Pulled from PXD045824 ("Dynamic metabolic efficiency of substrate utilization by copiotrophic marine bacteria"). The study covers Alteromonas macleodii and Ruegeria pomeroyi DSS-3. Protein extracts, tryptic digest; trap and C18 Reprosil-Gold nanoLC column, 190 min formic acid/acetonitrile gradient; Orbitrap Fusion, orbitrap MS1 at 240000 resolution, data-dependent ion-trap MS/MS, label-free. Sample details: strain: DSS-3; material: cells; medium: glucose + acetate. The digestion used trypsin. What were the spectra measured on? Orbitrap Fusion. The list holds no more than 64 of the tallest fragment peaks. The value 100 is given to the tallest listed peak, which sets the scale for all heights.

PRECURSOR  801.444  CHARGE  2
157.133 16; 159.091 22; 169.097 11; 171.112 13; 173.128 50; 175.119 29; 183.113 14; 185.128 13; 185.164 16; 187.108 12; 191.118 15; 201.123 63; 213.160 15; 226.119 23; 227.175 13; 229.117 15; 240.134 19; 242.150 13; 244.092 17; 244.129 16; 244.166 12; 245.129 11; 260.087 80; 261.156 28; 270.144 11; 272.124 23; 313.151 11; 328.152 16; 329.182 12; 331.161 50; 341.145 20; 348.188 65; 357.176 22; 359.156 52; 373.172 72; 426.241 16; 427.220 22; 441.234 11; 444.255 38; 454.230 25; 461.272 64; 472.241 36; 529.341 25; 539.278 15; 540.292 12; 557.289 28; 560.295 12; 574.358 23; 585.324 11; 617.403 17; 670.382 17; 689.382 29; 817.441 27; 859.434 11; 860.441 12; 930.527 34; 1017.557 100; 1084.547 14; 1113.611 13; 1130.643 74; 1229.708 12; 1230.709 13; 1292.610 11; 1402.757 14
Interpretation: LSGDVLSLQDILSNK (0.99)
Mods: none
Molecular formula: C69H120N18O25
Calculated mass: 1600.8672 Da
Share of listed intensity explained: 69%
Cleavages seen: 11 of 14
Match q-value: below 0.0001
Protein match: DNA recombination protein RmuC homolog (SPO3361, Q5LN51)
Taxon: Ruegeria pomeroyi
Order taken from the database: L1-S2, G3-D4, N14-K15
Fragment annotation:
157.133 16 <unassigned>; 159.091 22 <unassigned>; 169.097 11 <unassigned>; 171.112 13 <unassigned>; 173.128 50 <a(2)>; 175.119 29 <unassigned>; 183.113 14 <b(2)-H2O>; 185.128 13 <unassigned>; 185.164 16 <int VL-CO>; 187.108 12 <unassigned>; 191.118 15 <unassigned>; 201.123 63 <b(2)>; 213.160 15 <int VL>; 226.119 23 <unassigned>; 227.175 13 <int IL>; 229.117 15 <int DI>; 240.134 19 <b(3)-H2O>; 242.150 13 <int LQ>; 244.092 17 <int QD>; 244.129 16 <y(2)-NH3>; 244.166 12 <unassigned>; 245.129 11 <unassigned>; 260.087 80 <int SGD>; 261.156 28 <y(2)>; 270.144 11 <unassigned>; 272.124 23 <int GDV>; 313.151 11 <unassigned>; 328.152 16 <unassigned>; 329.182 12 <int SLQ>; 331.161 50 <y(3)-NH3>; 341.145 20 <unassigned>; 348.188 65 <y(3)>; 357.176 22 <int LQD>; 359.156 52 <int SGDV>; 373.172 72 <b(4)>; 426.241 16 <unassigned>; 427.220 22 <unassigned>; 441.234 11 <unassigned>; 444.255 38 <unassigned>; 454.230 25 <b(5)-H2O>; 461.272 64 <y(4)>; 472.241 36 <b(5)>; 529.341 25 <unassigned>; 539.278 15 <unassigned>; 540.292 12 <unassigned>; 557.289 28 <unassigned>; 560.295 12 <unassigned>; 574.358 23 <y(5)>; 585.324 11 <b(6)>; 617.403 17 <unassigned>; 670.382 17 <unassigned>; 689.382 29 <y(6)>; 817.441 27 <y(7)>; 859.434 11 <unassigned>; 860.441 12 <unassigned>; 930.527 34 <y(8)>; 1017.557 100 <y(9)>; 1084.547 14 <unassigned>; 1113.611 13 <y(10)-NH3>; 1130.643 74 <y(10)>; 1229.708 12 <y(11)>; 1230.709 13 <y(11) iso1>; 1292.610 11 <unassigned>; 1402.757 14 <unassigned>